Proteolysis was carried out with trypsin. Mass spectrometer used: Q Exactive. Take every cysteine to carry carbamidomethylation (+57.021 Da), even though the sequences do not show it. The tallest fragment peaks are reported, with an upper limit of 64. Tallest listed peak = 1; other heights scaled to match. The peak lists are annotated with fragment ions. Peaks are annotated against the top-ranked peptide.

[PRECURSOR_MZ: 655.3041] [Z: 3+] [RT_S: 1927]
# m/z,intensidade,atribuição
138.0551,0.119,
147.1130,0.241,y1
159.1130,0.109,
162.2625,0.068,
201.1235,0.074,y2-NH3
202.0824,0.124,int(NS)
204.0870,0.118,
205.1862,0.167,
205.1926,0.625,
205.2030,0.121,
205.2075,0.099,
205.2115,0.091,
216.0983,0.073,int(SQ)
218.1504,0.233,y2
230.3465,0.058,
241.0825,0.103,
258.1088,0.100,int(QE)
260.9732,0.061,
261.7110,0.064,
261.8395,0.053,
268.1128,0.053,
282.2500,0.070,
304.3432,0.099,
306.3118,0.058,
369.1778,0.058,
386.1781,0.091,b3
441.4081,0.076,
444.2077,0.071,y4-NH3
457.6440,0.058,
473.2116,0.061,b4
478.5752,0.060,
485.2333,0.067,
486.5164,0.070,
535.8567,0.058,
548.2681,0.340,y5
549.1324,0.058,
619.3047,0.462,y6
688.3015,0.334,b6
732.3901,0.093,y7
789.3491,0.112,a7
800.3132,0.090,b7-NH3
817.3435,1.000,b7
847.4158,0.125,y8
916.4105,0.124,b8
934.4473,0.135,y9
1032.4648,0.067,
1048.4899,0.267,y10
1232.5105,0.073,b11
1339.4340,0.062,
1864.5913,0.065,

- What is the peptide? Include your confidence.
  NRDSSQEVNSDLASQDAK
Conf.: secure

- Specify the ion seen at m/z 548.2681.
  The ion at m/z 548.2681 is y5, corresponding to the last 5 residues (SQDAK), charge 1+.

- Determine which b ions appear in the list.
  b3, b4, b6, b7, b8 and b11.

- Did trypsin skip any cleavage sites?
  1, on the C-terminal side of R2.

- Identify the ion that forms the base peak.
  For m/z 817.3435, the assignment is b7: the first 7 residues (NRDSSQE), charge 1+.